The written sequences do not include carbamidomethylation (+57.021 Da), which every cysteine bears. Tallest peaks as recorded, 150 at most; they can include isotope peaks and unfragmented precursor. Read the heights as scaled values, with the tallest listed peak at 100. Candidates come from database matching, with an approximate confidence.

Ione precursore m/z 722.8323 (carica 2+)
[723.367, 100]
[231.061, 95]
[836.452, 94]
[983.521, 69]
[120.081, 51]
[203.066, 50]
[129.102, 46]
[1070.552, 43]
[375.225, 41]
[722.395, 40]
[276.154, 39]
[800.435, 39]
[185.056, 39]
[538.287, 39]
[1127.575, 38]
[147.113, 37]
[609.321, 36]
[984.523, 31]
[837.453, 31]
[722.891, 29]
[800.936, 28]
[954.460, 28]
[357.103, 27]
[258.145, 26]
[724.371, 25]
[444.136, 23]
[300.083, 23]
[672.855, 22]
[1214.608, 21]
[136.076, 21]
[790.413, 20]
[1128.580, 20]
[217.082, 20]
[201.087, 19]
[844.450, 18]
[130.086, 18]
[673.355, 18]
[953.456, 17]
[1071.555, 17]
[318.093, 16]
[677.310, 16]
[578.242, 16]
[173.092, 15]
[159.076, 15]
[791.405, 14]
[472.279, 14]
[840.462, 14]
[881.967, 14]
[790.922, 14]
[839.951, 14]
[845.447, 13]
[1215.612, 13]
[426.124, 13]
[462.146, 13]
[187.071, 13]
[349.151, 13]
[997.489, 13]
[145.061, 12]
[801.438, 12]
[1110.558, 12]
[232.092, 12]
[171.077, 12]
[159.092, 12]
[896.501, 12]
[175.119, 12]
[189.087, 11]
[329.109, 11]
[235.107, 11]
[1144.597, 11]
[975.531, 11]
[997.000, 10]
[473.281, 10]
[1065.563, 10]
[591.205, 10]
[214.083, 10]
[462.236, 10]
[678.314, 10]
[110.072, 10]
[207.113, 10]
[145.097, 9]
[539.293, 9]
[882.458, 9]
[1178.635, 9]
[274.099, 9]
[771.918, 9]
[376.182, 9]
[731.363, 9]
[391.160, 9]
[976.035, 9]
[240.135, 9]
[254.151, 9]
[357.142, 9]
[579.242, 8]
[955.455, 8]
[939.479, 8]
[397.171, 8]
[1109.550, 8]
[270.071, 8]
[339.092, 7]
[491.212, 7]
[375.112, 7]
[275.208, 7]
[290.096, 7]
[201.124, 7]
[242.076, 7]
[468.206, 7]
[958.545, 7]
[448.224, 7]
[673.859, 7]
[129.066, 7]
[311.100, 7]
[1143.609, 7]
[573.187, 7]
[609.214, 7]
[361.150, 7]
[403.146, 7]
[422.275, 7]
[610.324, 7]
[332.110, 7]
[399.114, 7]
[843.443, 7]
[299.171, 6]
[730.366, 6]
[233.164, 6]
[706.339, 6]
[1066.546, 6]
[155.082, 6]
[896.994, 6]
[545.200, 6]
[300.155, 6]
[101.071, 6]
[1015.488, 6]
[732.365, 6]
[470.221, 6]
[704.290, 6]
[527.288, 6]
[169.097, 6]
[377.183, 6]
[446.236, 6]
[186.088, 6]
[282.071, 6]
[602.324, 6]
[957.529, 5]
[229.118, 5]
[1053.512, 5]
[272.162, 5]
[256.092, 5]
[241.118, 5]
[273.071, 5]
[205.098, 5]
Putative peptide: DDSGSFLNAYVEK (99%)
PTMs: none | Monoisotopic mass: 1443.6518 Da | Matched intensity: 48% | Backbone bonds with an ion: 10 of 12 | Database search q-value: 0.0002 | Stretches of unproven order: L7-N8
Annotated peaks:
231.061	b2
836.452	y7
983.521	y8
120.081	imm. F
203.066	a2
129.102	y1-H2O
1070.552	y9
375.225	y3
276.154	y2
538.287	y4
1127.575	y10
147.113	y1
609.321	y5
984.523	y8 iso1
837.453	y7 iso1
357.103	b4-H2O
258.145	y2-H2O
444.136	b5-H2O
300.083	b3-H2O
1214.608	y11
136.076	imm. Y
1128.580	y10 iso1
130.086	y1-NH3
1071.555	y9 iso1
318.093	b3
1215.612	y11 iso1
462.146	b5
349.151	int(NAY)
145.061	int(SG)
232.092	int(SGS)
235.107	int(SF)
591.205	b6-H2O
214.083	int(SGS-H2O)
462.236	int(SFLN)
207.113	int(SF-CO)
539.293	y4 iso1
375.112	b4
290.096	a3
201.124	int(VE-CO)
609.214	b6
610.324	y5 iso1
299.171	int(LNA)
706.339	y6-NH3
704.290	b7-H2O
446.236	int(FLNA)
186.088	int(NA)
229.118	int(VE)

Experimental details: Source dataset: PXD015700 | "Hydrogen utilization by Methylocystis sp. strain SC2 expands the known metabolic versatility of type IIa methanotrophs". The material is from Methylocystis hydrogenophila. Conditions of this sample: strain: SC2; material: cells. enzyme=trypsin. Acquisition was done on Q Exactive.